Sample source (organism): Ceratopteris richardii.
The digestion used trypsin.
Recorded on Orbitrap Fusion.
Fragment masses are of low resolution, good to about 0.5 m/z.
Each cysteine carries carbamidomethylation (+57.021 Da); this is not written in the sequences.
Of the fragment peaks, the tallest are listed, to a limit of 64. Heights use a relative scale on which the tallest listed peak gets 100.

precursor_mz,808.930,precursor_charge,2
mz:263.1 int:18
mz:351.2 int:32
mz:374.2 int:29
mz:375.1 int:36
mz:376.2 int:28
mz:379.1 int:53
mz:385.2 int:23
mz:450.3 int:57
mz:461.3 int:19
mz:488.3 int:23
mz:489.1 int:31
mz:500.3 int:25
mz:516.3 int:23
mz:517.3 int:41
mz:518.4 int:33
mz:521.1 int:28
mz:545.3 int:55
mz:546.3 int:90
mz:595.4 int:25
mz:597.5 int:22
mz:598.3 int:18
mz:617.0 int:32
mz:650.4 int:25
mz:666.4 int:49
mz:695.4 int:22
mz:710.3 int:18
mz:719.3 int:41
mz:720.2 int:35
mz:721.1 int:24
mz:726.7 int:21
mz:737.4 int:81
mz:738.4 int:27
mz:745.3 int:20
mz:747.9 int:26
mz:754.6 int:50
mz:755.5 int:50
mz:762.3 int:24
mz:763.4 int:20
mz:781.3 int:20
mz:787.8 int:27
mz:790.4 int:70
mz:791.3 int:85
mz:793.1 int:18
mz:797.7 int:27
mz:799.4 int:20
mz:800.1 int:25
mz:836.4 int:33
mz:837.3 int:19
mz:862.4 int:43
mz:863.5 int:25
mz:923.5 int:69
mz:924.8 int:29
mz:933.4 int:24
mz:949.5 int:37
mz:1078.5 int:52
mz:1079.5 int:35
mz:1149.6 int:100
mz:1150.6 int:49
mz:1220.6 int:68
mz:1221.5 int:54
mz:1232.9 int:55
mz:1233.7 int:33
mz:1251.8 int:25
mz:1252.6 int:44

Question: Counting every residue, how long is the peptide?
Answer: Peptide length = 16 residues.

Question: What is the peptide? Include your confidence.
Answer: EPGIAAELVAATEAFK
Probability: 0.99

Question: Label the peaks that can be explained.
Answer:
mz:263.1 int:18 none
mz:351.2 int:32 none
mz:374.2 int:29 none
mz:375.1 int:36 none
mz:376.2 int:28 none
mz:379.1 int:53 b4-H2O
mz:385.2 int:23 none
mz:450.3 int:57 b5-H2O
mz:461.3 int:19 none
mz:488.3 int:23 none
mz:489.1 int:31 none
mz:500.3 int:25 none
mz:516.3 int:23 none
mz:517.3 int:41 none
mz:518.4 int:33 none
mz:521.1 int:28 none
mz:545.3 int:55 none
mz:546.3 int:90 none
mz:595.4 int:25 y5
mz:597.5 int:22 none
mz:598.3 int:18 none
mz:617.0 int:32 none
mz:650.4 int:25 b7-H2O
mz:666.4 int:49 y6
mz:695.4 int:22 none
mz:710.3 int:18 none
mz:719.3 int:41 none
mz:720.2 int:35 none
mz:721.1 int:24 none
mz:726.7 int:21 none
mz:737.4 int:81 y7
mz:738.4 int:27 y7 M+1
mz:745.3 int:20 none
mz:747.9 int:26 none
mz:754.6 int:50 none
mz:755.5 int:50 none
mz:762.3 int:24 none
mz:763.4 int:20 none
mz:781.3 int:20 b8
mz:787.8 int:27 none
mz:790.4 int:70 none
mz:791.3 int:85 none
mz:793.1 int:18 none
mz:797.7 int:27 none
mz:799.4 int:20 none
mz:800.1 int:25 p-H2O^2
mz:836.4 int:33 y8
mz:837.3 int:19 y8 M+1
mz:862.4 int:43 b9-H2O
mz:863.5 int:25 b9-H2O M+1
mz:923.5 int:69 none
mz:924.8 int:29 none
mz:933.4 int:24 b10-H2O
mz:949.5 int:37 y9
mz:1078.5 int:52 y10
mz:1079.5 int:35 y10 M+1
mz:1149.6 int:100 y11
mz:1150.6 int:49 y11 M+1
mz:1220.6 int:68 y12
mz:1221.5 int:54 y12 M+1
mz:1232.9 int:55 none
mz:1233.7 int:33 none
mz:1251.8 int:25 none
mz:1252.6 int:44 b13

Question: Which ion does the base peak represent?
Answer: The ion observed at m/z 1149.6 is y11. It represents the last 11 residues (AELVAATEAFK), charge 1+.